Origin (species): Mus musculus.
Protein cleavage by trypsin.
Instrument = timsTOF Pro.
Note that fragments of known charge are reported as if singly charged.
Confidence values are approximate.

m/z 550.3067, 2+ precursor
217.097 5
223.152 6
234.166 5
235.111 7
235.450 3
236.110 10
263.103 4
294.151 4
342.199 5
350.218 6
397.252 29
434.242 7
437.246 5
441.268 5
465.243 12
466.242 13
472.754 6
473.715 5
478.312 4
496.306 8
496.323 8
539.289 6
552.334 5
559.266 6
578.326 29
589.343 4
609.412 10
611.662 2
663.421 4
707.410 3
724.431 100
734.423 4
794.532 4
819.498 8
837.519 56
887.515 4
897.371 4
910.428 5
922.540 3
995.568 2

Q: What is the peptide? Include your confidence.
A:
  DFIDLVHIK (confidence 0.99)

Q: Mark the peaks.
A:
  235.11 a2
  263.10 b2
  342.20 int IDL
  350.22 int LVH
  397.25 y3
  441.27 int IDLV
  465.24 int DLVH
  478.31 y4-H2O
  496.32 y4
  609.41 y5
  707.41 y6-NH3
  724.43 y6
  819.50 y7-H2O
  837.52 y7